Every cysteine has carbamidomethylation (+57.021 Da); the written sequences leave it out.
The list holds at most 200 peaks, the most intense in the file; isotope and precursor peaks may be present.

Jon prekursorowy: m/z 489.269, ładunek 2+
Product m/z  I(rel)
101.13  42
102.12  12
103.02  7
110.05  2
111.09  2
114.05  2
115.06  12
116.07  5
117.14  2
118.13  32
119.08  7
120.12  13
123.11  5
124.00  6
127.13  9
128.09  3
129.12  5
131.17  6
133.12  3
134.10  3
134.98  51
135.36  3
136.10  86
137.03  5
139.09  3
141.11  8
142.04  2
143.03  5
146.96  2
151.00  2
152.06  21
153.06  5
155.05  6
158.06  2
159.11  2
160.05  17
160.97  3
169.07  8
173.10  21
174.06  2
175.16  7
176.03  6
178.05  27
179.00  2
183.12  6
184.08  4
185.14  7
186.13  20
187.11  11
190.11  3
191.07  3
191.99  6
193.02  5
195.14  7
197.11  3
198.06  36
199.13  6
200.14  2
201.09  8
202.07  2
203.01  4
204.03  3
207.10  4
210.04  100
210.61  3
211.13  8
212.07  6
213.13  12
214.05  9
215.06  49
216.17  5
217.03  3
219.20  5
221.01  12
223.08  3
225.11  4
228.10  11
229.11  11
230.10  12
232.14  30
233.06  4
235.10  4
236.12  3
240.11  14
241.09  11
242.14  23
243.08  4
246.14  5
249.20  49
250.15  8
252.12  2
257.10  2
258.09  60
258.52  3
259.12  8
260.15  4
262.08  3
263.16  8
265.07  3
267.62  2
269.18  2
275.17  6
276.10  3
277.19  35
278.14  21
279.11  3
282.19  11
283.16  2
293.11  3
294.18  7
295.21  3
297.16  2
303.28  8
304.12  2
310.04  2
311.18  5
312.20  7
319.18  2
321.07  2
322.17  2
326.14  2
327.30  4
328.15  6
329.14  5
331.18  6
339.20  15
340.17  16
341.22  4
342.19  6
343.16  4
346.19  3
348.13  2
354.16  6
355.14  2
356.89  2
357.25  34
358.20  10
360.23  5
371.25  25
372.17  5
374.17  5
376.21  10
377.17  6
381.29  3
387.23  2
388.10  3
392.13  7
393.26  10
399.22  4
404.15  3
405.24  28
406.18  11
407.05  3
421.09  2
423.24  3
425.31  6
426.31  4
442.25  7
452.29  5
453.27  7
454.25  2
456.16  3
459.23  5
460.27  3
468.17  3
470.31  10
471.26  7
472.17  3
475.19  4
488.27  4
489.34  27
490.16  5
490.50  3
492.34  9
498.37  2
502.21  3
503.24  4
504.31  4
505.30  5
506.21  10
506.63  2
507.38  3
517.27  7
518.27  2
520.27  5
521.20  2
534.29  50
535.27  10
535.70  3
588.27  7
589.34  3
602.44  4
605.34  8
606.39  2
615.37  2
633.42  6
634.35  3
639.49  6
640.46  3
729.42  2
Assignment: YLQEVINV
Assignment confidence: 99%
Close rivals: none close
Formula: C45H72N10O14
Matched intensity: 13%
Bond coverage: 5 of 7
Order not fixed by the main ion series: Y1-L2, V5-I6
Interpreted peaks: 118.13 y1 | 232.14 y2 | 277.19 b2 | 405.24 b3 | 534.29 b4 | 387.23 b3-H2O | 249.20 a2 | 535.27 b4 isotope

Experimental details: Protein digestion was performed with trypsin. Fragmented by HCD. Fragment m/z values are accurate only to about 0.5.